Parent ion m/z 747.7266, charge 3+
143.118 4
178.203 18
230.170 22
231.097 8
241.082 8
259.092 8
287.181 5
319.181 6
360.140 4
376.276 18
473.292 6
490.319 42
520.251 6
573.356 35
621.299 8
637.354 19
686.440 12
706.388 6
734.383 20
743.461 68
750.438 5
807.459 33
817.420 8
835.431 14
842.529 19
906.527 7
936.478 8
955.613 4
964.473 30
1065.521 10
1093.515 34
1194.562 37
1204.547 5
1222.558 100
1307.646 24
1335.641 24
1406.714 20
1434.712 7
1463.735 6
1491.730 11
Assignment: FRSETITEEELVGLM[Oxidation]NK[TMT6plex]
Conf.: 0.99
Close rivals: none in contention
Chemical formula: C94[13C]4H162N23[15N]O33S; Calculated monoisotopic mass: 2240.1561 Da; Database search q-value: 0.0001; Stretches of unproven order: F1-E4
Fragment matches: {"intact tag": 230.17, "int(ET)": 231.10, "int(EE-H2O)": 241.08, "int(EE)": 259.09, "y3-CH4SO++": 287.18, "y3++": 319.18, "int(TEE)": 360.14, "y1": 376.28, "y2-NH3": 473.29, "y2": 490.32, "b4": 520.25, "y3-CH4SO": 573.36, "b5": 621.30, "y3": 637.35, "y4-CH4SO": 686.44, "a6": 706.39, "b6": 734.38, "y5-CH4SO": 743.46, "y4": 750.44, "y5": 807.46, "b7-H2O": 817.42, "b7": 835.43, "y6-CH4SO": 842.53, "y6": 906.53, "a8": 936.48, "y7-CH4SO": 955.61, "b8": 964.47, "a9": 1065.52, "b9": 1093.52, "a10": 1194.56, "b10-H2O": 1204.55, "b10": 1222.56, "a11": 1307.65, "b11": 1335.64, "a12": 1406.71, "b12": 1434.71, "a13": 1463.74, "b13": 1491.73}

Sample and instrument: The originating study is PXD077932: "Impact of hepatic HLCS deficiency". The analysed material came from Mus musculus. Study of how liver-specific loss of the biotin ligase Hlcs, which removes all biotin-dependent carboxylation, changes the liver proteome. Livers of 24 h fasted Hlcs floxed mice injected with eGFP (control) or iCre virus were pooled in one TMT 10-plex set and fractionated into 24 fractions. Cleaved with trypsin. Recorded with HCD fragmentation (instrument: Orbitrap Fusion Lumos).